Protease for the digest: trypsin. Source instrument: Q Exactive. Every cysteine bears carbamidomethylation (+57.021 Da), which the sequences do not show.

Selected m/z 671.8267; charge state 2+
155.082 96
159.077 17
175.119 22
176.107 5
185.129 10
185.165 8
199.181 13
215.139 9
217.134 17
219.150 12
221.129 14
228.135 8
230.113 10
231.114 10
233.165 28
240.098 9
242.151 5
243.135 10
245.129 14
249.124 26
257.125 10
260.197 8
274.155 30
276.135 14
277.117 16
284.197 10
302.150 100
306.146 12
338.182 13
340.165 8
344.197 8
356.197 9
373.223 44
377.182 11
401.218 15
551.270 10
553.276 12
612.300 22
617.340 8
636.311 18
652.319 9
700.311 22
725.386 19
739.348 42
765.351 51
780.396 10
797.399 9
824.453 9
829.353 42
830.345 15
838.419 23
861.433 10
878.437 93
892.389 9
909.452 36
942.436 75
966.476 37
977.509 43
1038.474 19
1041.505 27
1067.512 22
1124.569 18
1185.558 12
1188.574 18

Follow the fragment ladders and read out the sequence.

The neutral mass of the precursor (m/z 671.8267, 2+) is 1341.639 Da.

y series | from C-terminus | start H2O + H+ (19.018):
y1 175.119: +156.101 = R
y2 338.182: +163.063 = Y
y4 553.276: +215.094 = possibly N + T, or Q + S
y5 700.311: +147.035 = M(+15.99)
y6 829.353: +129.042 = E
y7 942.436: +113.083 = L/I
y8 1041.505: +99.069 = V
y9 1188.574: +147.069 = F
Intact peptide (MH+) less the final y ion: 154.07 = possibly G + P

From a start of one proton (1.007), the b ions read from the N-terminal end:
b2 155.082: +154.075 = possibly G + P
b3 302.150: +147.068 = F
b4 401.218: +99.068 = V

Putting the steps together: (154.075 Da)FVLEM(+15.99)(215.094 Da)YR. This is not a full sequence. Each L may be isoleucine.

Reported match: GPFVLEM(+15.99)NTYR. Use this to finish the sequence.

154.075 Da is GP, whose residues add up to 154.074.
215.094 Da is NT, whose residues add up to 215.091.
Whole peptide: calculated 1341.639 Da, measured 1341.639.

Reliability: 0.99
Peak identities:
ion	m/z
y1+	175.119
y2+	338.182
y4+	553.276
y5+	700.311
y6+	829.353
y7+	942.436
y8+	1041.505
y9+	1188.574
b2+	155.082
b3+	302.150
b4+	401.218
y5-CH4SO+	636.311
y6-CH4SO+	765.351
y7-CH4SO+	878.437
y8-CH4SO+	977.509
y9-CH4SO+	1124.569
a3+	274.155
a4+	373.223
internal-PFV	344.197